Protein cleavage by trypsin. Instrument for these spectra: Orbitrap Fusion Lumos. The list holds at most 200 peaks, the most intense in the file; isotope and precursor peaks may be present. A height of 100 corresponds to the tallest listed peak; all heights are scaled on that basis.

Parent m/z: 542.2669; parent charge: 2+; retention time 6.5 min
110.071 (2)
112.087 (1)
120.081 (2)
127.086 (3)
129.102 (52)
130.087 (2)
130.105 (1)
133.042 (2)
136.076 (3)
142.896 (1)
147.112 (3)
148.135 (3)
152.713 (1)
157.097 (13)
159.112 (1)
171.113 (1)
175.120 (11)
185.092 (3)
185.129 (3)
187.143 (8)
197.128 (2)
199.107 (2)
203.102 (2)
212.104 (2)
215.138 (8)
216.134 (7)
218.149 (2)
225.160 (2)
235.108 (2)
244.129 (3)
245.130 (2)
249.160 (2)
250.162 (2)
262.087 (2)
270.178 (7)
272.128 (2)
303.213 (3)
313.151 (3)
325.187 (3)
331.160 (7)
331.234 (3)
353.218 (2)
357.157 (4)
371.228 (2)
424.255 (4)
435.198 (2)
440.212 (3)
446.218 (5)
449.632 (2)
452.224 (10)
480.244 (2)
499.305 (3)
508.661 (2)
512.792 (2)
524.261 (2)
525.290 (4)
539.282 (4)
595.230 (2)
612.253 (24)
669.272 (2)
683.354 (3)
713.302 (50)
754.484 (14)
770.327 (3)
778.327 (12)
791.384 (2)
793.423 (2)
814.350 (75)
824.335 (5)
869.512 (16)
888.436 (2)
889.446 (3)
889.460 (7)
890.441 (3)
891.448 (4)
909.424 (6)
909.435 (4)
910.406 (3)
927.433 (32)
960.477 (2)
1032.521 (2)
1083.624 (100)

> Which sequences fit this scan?
GVLTTC(+57.02)YNR
Probability: 0.99

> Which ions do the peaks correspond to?
y1 = 175.12 | y3 = 452.22 | y4 = 612.25 | y5 = 713.30 | y5 2+ = 357.16 | y6 = 814.35 | y7 = 927.43 | b2 = 157.10 | b3 = 270.18 | b4 = 371.23 | y3-NH3 = 435.20 | y4-NH3 = 595.23 | y7-NH3 = 910.41 | b4-H2O = 353.22 | a2 = 129.10 | TT-H2O internal = 185.09 | LT-CO internal = 187.14 | LT-H2O internal = 197.13 | TT internal = 203.10 | LT internal = 215.14 | TC(+57.02) internal = 262.09 | imm R-NH3 = 112.09 | imm C(cam) = 133.04 | imm Y = 136.08 | a2 iso1 = 130.11

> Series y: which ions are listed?
y1, y3, y4, y5, y6 and y7.